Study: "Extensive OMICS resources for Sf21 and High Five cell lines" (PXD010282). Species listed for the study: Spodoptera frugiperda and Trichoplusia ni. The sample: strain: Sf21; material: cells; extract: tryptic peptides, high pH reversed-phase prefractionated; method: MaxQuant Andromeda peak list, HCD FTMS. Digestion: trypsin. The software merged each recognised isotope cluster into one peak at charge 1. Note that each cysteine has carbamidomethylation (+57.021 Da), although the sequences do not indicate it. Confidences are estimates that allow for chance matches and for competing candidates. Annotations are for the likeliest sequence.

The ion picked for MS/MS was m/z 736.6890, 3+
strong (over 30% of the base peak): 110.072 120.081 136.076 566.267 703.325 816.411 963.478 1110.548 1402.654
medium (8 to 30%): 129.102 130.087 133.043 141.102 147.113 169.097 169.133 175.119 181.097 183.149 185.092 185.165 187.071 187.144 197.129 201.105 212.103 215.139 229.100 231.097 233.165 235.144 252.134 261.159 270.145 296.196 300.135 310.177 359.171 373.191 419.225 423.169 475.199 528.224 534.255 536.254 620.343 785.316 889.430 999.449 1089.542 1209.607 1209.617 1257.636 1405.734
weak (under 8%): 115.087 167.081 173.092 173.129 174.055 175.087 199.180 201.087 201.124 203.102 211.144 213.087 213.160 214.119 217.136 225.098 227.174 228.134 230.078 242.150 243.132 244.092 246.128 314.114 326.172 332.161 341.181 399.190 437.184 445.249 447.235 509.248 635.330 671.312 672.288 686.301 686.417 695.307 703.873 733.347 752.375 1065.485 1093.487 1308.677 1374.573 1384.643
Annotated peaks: immonium H = 110.07; immonium F = 120.08; immonium Y = 136.08; internal-PA-CO = 141.10; internal-SP-H2O = 167.08; internal-PA = 169.10; internal-PV-CO = 169.13; internal-AT = 173.09; y1 = 175.12; internal-SP = 185.09; internal-EG = 187.07; internal-PV = 197.13; a2 = 201.11; internal-TE-CO = 203.10; internal-TE-H2O = 213.09; b2 = 229.10; internal-TE = 231.10; internal-FI-CO = 233.17; internal-PAT-H2O = 252.13; internal-FI = 261.16; internal-PAT = 270.15; internal-PVV = 296.20; b3 = 300.14; internal-GSPV = 341.18; internal-PATE = 399.19; y4 = 509.25; y5 = 566.27; y6-NH3 = 686.30; y6 = 703.33; b8-H2O = 785.32; y7 = 816.41; y8 = 963.48; b10 = 999.45; y9 = 1110.55; y10 = 1209.62; y11 = 1308.68; y12 = 1405.73
Best candidate: MPATEEGSPVVFFIHGGNYR [very high, 99%]
Modified residues: none
Molecular formula: C100H146N26O29S
Mass error: -0.8 ppm
Order taken from the database: M1-P2, T4-S8, G17-Y19